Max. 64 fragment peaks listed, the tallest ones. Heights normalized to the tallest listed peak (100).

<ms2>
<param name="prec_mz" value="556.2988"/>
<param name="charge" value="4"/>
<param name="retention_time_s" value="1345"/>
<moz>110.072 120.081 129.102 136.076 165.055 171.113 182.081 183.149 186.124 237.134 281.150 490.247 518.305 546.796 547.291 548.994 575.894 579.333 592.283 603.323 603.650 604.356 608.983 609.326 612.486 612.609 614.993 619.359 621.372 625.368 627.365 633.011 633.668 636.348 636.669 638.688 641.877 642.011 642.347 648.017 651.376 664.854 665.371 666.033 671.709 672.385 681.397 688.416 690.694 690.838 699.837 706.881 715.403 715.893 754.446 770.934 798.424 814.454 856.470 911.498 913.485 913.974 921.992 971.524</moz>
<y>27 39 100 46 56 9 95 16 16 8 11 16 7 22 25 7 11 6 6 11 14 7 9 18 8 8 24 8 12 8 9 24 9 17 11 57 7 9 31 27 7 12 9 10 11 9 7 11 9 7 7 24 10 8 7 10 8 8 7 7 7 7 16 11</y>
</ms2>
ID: (+42.01)-SGIKKQKTENQQKSTNVVY
Assignment confidence: 0.90
Formula: C95H160N28O33; Explained intensity: 26%; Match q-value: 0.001; From protein: Bifunctional 3'-phosphoadenosine 5'-phosphosulfate synthase 2 (PAPSS2, O95340); Location: 2-20; Organism: Homo sapiens; Neutral mass: 2221.166 Da; Order taken from the database: S1-Q12, T15-N16
Fragment matches: y1 at 182.081; y2 at 281.150; b12(2+) at 706.881; b13(2+) at 770.934; b14(2+) at 814.454; b16(2+) at 921.992; b16(3+) at 614.993; b17(2+) at 971.524; b17(3+) at 648.017; b16-NH3(2+) at 913.485; Y immonium at 136.076

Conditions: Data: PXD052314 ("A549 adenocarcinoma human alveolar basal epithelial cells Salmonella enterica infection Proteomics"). Species in the dataset: Escherichia coli and Homo sapiens. Sample conditions: strain: A549; material: cells. Protease digestion: not performed. Instrument used: Orbitrap Exploris 480. Fragmentation used: HCD.